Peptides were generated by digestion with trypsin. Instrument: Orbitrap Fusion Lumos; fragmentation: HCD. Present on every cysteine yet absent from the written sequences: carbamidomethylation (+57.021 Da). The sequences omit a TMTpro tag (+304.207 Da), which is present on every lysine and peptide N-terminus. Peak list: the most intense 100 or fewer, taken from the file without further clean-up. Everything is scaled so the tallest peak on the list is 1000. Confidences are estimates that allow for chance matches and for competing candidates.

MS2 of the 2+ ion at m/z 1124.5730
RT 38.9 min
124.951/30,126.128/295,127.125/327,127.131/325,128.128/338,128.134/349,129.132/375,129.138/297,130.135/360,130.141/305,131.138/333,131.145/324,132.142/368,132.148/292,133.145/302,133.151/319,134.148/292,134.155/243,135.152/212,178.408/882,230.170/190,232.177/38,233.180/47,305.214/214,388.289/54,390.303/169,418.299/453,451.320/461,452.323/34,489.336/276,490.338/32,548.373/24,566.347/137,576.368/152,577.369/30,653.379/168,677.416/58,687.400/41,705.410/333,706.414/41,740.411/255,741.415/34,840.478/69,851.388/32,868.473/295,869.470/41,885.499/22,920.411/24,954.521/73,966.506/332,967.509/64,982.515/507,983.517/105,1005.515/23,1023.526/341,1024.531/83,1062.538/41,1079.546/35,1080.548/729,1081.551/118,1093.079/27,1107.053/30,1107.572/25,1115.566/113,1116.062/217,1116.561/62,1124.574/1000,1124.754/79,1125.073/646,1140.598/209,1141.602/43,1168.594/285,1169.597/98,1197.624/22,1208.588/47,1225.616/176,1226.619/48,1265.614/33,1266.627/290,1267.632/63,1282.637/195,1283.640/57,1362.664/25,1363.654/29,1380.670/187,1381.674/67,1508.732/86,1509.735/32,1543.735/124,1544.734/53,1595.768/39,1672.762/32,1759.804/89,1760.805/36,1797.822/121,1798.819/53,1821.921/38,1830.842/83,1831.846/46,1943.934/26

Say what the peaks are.
1124.57 parent(2+), 1080.55 y8, 1125.07 parent(2+) 13C, 982.52 b6, 451.32 y1, 418.30 b1, 129.13 tag reporter, 132.14 tag reporter, 130.14 tag reporter, 128.13 tag reporter, 1023.53 y7, 128.13 tag reporter, 131.14 tag reporter, 705.41 b4, 966.51 y6, 127.13 tag reporter, 127.13 tag reporter, 131.15 tag reporter, 133.15 tag reporter, 130.14 tag reporter, 133.15 tag reporter, 129.14 tag reporter, 126.13 tag reporter, 868.47 b5, 134.15 tag reporter, 132.15 tag reporter, 1266.63 y9, 1168.59 b7, 489.34 b2, 740.41 y4, 134.16 tag reporter, 1116.06 parent-NH3(2+), 305.21 whole tag, 135.15 tag reporter, 1140.60 a7, 1282.64 b9, 1380.67 y10, 1225.62 b8, 390.30 a1, 653.38 y3, 576.37 b3, 566.35 y2, 1543.74 y11, 1797.82 b14, 1081.55 y8 13C, 1115.57 parent-H2O(2+), 983.52 b6 13C, 1169.60 b7 13C, 1759.80 y13, 1508.73 b11, 1830.84 y14, 1024.53 y7 13C, 954.52 a6, 840.48 a5, 1381.67 y10 13C, 967.51 y6 13C, 1267.63 y9 13C, 1116.56 parent-NH3(2+) 13C, 677.42 a4, 1283.64 b9 13C, 1798.82 b14 13C, 1544.73 y11 13C, 1226.62 b8 13C, 1208.59 b8-NH3, 1831.85 y14 13C, 1141.60 a7 13C, 1062.54 y8-H2O, 687.40 b4-H2O, 869.47 b5 13C, 706.41 b4 13C, 1595.77 b12, 1760.81 y13 13C, 741.42 y4 13C, 452.32 y1 13C, 1265.61 b9-NH3, 490.34 b2 13C, 1509.74 b11 13C, 1672.76 y12, 577.37 b3 13C, 1363.65 y10-NH3, 1362.66 b10-NH3, 548.37 a3, 1005.52 y7-H2O, 1197.62 a8

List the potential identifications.
LASEYNWGGPESSDK [0.99]

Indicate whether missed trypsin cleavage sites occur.
None present.

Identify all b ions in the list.
b1, b2, b3, b4, b5, b6, b7, b8, b9, b11, b12 and b14.

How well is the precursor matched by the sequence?
Calculated m/z: 1124.5725; error: +0.4 ppm.

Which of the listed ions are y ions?
y1, y2, y3, y4, y6, y7, y8, y9, y10, y11, y12, y13 and y14.